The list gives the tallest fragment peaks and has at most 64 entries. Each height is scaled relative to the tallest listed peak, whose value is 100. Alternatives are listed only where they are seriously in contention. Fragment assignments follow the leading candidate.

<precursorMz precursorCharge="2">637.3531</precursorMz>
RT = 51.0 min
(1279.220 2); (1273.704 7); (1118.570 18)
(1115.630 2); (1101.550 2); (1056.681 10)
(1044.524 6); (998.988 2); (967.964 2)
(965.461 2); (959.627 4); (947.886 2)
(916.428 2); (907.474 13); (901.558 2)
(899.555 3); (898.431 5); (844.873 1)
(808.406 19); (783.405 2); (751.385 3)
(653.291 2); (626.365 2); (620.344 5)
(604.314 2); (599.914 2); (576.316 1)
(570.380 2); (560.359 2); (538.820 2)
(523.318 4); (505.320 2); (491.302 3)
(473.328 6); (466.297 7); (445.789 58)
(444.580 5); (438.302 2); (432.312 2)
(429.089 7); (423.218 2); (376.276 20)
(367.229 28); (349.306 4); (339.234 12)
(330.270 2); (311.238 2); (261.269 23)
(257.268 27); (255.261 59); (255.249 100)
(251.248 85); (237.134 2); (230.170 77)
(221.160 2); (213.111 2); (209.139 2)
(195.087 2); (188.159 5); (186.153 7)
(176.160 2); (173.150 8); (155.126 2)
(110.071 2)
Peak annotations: y1 +K(+229.16) (376.276), y2 +D (491.302), y3 +E (620.344), y4 +M (751.385), y5 +G (808.406), y6 +V (907.474), b1 +(+229.16)-H (367.229), b2 +V (466.297), b3 +G (523.318), b5 +ME (783.405), b6 +D (898.431), a1 (339.234), a2 (438.302), parent (1273.704), immonium H (110.071), intact tag (230.170)
Candidates, best first:
1) (+229.16)-HVGMEDK(+229.16) 99%
PTMs: a TMT 6/10/11-plex tag on the N-terminus and a TMT 6/10/11-plex tag on K7
Share of listed intensity explained: 30%
Backbone bonds with an ion: 6 of 6
Neutral mass: 1272.692 Da

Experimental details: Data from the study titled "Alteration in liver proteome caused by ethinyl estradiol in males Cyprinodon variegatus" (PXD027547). Organism: Cyprinodon variegatus. Sample conditions: run type: fraction series; material: liver; sex: male; TMT mix: 5 ethinyl estradiol 100 ng/L pools and 5 solvent control (DMSO) pools; time: 7 days exposure. Enzymatic digestion was performed using trypsin. Data were collected on LTQ Orbitrap Elite.